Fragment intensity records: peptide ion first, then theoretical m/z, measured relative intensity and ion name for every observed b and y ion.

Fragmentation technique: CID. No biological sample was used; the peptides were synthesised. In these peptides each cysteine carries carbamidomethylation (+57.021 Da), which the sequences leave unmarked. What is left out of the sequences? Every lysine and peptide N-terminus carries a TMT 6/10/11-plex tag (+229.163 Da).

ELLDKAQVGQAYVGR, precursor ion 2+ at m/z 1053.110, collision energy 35
331.21 = 5 <y3>
359.21 = 12 <b1>
472.30 = 14 <b2>
494.27 = 5 <y4>
565.31 = 8 <y5>
585.38 = 11 <b3>
628.88 = 3 <b7^2>
678.42 = 4 <b8^2>
693.37 = 4 <y6>
700.41 = 93 <b4>
703.41 = 100 <y11^2>
706.93 = 1 <b9^2>
750.39 = 37 <y7>
760.92 = 11 <y12^2>
770.96 = 7 <b10^2>
806.48 = 21 <b11^2>
817.46 = 12 <y13^2>
849.46 = 16 <y8>
874.01 = 65 <y14^2>
888.01 = 24 <b12^2>
937.54 = 18 <b13^2>
966.05 = 11 <b14^2>
977.52 = 18 <y9>
1048.55 = 5 <y10>
1057.67 = 7 <b5>
1128.70 = 14 <b6>
1256.76 = 23 <b7>
1355.83 = 27 <b8>
1405.81 = 96 <y11>
1412.85 = 5 <b9>
1520.84 = 15 <y12>
1540.91 = 9 <b10>
1611.95 = 8 <b11>
1633.92 = 7 <y13>
1747.01 = 12 <y14>
1775.01 = 7 <b12>
1874.08 = 8 <b13>
1931.10 = 11 <b14>

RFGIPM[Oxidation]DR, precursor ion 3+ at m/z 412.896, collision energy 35
175.12 = 62 <y1>
193.64 = 5 <b1^2>
267.62 = 20 <y4^2>
290.15 = 3 <y2>
295.68 = 12 <b3^2>
352.23 = 22 <b4^2>
386.27 = 11 <b1>
400.75 = 7 <b5^2>
437.18 = 1 <y3>
474.27 = 12 <b6^2>
531.78 = 100 <b7^2>
534.23 = 32 <y4>
703.45 = 3 <b4>
704.34 = 1 <y6>

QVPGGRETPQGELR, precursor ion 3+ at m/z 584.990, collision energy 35
175.12 = 2 <y1>
288.20 = 27 <y2>
350.19 = 2 <y6^2>
358.23 = 10 <b1>
412.75 = 5 <b6^2>
457.30 = 15 <b2>
474.27 = 2 <y4>
477.27 = 3 <b7^2>
527.80 = 4 <b8^2>
602.33 = 1 <y5>
611.37 = 2 <b4>
640.35 = 5 <b10^2>
648.84 = 12 <y12^2>
668.39 = 7 <b5>
698.37 = 7 <y13^2>
699.38 = 13 <y6>
733.38 = 100 <b12^2>
789.93 = 12 <b13^2>
800.43 = 9 <y7>
929.47 = 3 <y8>

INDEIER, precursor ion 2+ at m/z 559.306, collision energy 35
175.12 = 19 <y1>
304.16 = 2 <y2>
343.25 = 11 <b1>
417.25 = 30 <y3>
457.30 = 8 <b2>
546.29 = 86 <y4>
572.32 = 100 <b3>
661.32 = 4 <y5>
701.37 = 48 <b4>
775.36 = 16 <y6>
814.45 = 27 <b5>
943.49 = 48 <b6>

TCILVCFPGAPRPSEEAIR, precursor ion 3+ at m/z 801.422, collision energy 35
359.24 = 16 <y3>
488.28 = 16 <y4>
491.25 = 11 <b2>
527.79 = 11 <y9^2>
563.30 = 5 <y10^2>
604.33 = 21 <b3>
617.33 = 5 <y5>
640.34 = 16 <y12^2>
704.36 = 16 <y6>
713.88 = 21 <y13^2>
717.42 = 26 <b4>
793.89 = 26 <y14^2>
816.49 = 21 <b5>
843.43 = 11 <y15^2>
849.95 = 5 <b13^2>
893.47 = 11 <b14^2>
899.97 = 26 <y16^2>
956.51 = 11 <y17^2>
957.51 = 21 <y8>
976.52 = 11 <b6>
1022.51 = 37 <b16^2>
1036.52 = 32 <y18^2>
1058.03 = 16 <b17^2>
1114.57 = 53 <b18^2>
1123.58 = 100 <b7>
1125.60 = 21 <y10>
1445.75 = 11 <b11>

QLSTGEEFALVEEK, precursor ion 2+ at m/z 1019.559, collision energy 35
358.23 = 65 <b1>
376.28 = 53 <y1>
471.31 = 52 <b2>
505.32 = 65 <y2>
558.34 = 41 <b3>
597.33 = 7 <y8^2>
634.36 = 100 <y3>
659.39 = 27 <b4>
661.86 = 2 <y9^2>
690.37 = 1 <y10^2>
716.41 = 17 <b5>
733.43 = 76 <y4>
845.46 = 66 <b6>
846.51 = 80 <y5>
917.55 = 50 <y6>
974.50 = 79 <b7>
1064.62 = 59 <y7>
1121.57 = 55 <b8>
1192.60 = 72 <b9>
1193.66 = 99 <y8>
1305.69 = 85 <b10>
1322.70 = 17 <y9>
1379.73 = 58 <y10>
1404.76 = 75 <b11>
1480.77 = 48 <y11>
1533.80 = 44 <b12>
1567.81 = 83 <y12>
1662.84 = 38 <b13>
1680.89 = 66 <y13>

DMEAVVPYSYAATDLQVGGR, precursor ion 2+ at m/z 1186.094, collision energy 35
345.20 = 5 <b1>
476.24 = 7 <b2>
516.29 = 1 <y5>
605.28 = 35 <b3>
629.37 = 28 <y6>
676.32 = 55 <b4>
744.40 = 3 <y7>
749.37 = 1 <y14^2>
775.39 = 80 <b5>
845.45 = 4 <y8>
874.45 = 72 <b6>
916.48 = 5 <y9>
971.51 = 1 <b7>
987.52 = 7 <y10>
1134.57 = 3 <b8>
1150.59 = 5 <y11>
1221.60 = 1 <b9>
1237.62 = 7 <y12>
1400.68 = 4 <y13>
1455.70 = 3 <b11>
1497.73 = 100 <y14>
1596.80 = 23 <y15>
1695.87 = 5 <y16>
1742.81 = 5 <b14>
1766.91 = 5 <y17>
1895.95 = 1 <y18>

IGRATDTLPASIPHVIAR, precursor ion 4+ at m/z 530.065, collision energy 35
175.12 = 2 <y1>
246.16 = 1 <y2>
298.19 = 16 <y5^2>
346.71 = 45 <y6^2>
354.21 = 1 <y10^3>
359.24 = 13 <y3>
364.73 = 1 <b5^2>
400.28 = 1 <b2>
403.26 = 2 <y7^2>
422.25 = 22 <b6^2>
446.77 = 2 <y8^2>
458.31 = 33 <y4>
463.93 = 4 <y13^3>
472.77 = 12 <b7^2>
482.29 = 2 <y9^2>
497.62 = 3 <y14^3>
521.29 = 5 <y15^3>
553.98 = 11 <b14^3>
556.38 = 2 <b3>
573.33 = 3 <y16^3>
577.84 = 4 <b9^2>
587.36 = 5 <y11^2>
592.34 = 2 <y17^3>
595.37 = 15 <y5>
613.36 = 23 <b10^2>
624.70 = 4 <b16^3>
627.41 = 2 <b4>
637.88 = 4 <y12^2>
648.38 = 66 <b17^3>
656.87 = 100 <b11^2>
692.42 = 59 <y6>
695.40 = 2 <y13^2>
713.42 = 55 <b12^2>
892.54 = 1 <y8>
1057.62 = 2 <b8>
1060.63 = 1 <y10>

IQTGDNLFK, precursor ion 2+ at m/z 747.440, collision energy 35
343.25 = 92 <b1>
375.74 = 5 <y4^2>
376.28 = 91 <y1>
471.31 = 91 <b2>
523.34 = 100 <y2>
572.36 = 46 <b3>
576.32 = 2 <y8^2>
629.38 = 24 <b4>
636.43 = 33 <y3>
750.47 = 33 <y4>
858.45 = 44 <b6>
865.50 = 20 <y5>
922.52 = 72 <y6>
971.54 = 60 <b7>
1023.57 = 87 <y7>
1118.60 = 60 <b8>
1151.63 = 67 <y8>

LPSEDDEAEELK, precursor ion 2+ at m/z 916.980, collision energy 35
343.25 = 31 <b1>
376.28 = 12 <y1>
489.36 = 19 <y2>
527.34 = 2 <b3>
618.40 = 16 <y3>
656.38 = 8 <b4>
745.86 = 19 <y11^2>
747.45 = 7 <y4>
771.41 = 28 <b5>
818.48 = 16 <y5>
886.44 = 32 <b6>
947.52 = 31 <y6>
1015.48 = 9 <b7>
1062.55 = 30 <y7>
1086.52 = 4 <b8>
1177.58 = 12 <y8>
1215.56 = 10 <b9>
1306.62 = 3 <y9>
1344.60 = 15 <b10>
1393.65 = 4 <y10>
1457.68 = 9 <b11>
1490.71 = 100 <y11>

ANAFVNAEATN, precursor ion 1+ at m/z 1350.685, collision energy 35
415.25 = 8 <b2>
486.29 = 18 <b3>
633.36 = 48 <b4>
732.42 = 54 <b5>
846.47 = 47 <b6>
917.50 = 50 <b7>
1046.55 = 100 <b8>
1117.58 = 68 <b9>
1218.63 = 45 <b10>

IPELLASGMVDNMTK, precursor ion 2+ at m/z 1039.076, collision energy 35
343.25 = 25 <b1>
376.28 = 31 <y1>
477.32 = 12 <y2>
569.35 = 19 <b3>
641.82 = 6 <y10^2>
682.43 = 19 <b4>
722.41 = 69 <y4>
795.52 = 25 <b5>
837.43 = 31 <y5>
866.55 = 31 <b6>
867.95 = 50 <y14^2>
936.50 = 25 <y6>
953.59 = 25 <b7>
1010.61 = 38 <b8>
1067.54 = 6 <y7>
1124.56 = 25 <y8>
1141.65 = 12 <b9>
1211.60 = 44 <y9>
1240.72 = 12 <b10>
1282.63 = 62 <y10>
1355.74 = 38 <b11>
1395.72 = 25 <y11>
1508.80 = 19 <y12>
1701.88 = 12 <b14>
1734.90 = 100 <y14>

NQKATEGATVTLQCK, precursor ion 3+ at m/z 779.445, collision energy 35
332.69 = 1 <y3^2>
344.21 = 3 <b1>
376.28 = 20 <y1>
415.27 = 6 <b3^2>
450.79 = 6 <b4^2>
472.27 = 4 <b2>
489.29 = 2 <y6^2>
501.31 = 11 <b5^2>
536.31 = 65 <y2>
565.83 = 53 <b6^2>
594.34 = 38 <b7^2>
629.86 = 38 <b8^2>
664.36 = 62 <y3>
668.36 = 2 <y10^2>
680.39 = 100 <b9^2>
718.88 = 2 <y11^2>
729.92 = 51 <b10^2>
829.53 = 10 <b3>
836.99 = 16 <b12^2>
878.50 = 74 <y5>
901.01 = 47 <b13^2>
933.03 = 4 <y13^2>
977.57 = 23 <y6>
981.03 = 9 <b14^2>
997.06 = 7 <y14^2>
1001.61 = 3 <b5>
1078.61 = 13 <y7>
1130.66 = 6 <b6>
1149.65 = 7 <y8>
1187.68 = 3 <b7>
1206.67 = 16 <y9>
1258.72 = 5 <b8>
1335.71 = 4 <y10>
1359.76 = 4 <b9>
1436.76 = 2 <y11>
1458.83 = 4 <b10>

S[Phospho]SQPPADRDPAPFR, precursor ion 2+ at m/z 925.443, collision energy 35
419.24 = 2 <y3>
587.33 = 100 <y5>
612.26 = 9 <b3>
683.85 = 2 <y12^2>
702.36 = 3 <y6>
727.36 = 4 <y13^2>
858.46 = 21 <y7>
992.43 = 11 <b7>
1148.53 = 2 <b8>
1238.63 = 13 <y11>
1263.56 = 34 <b9>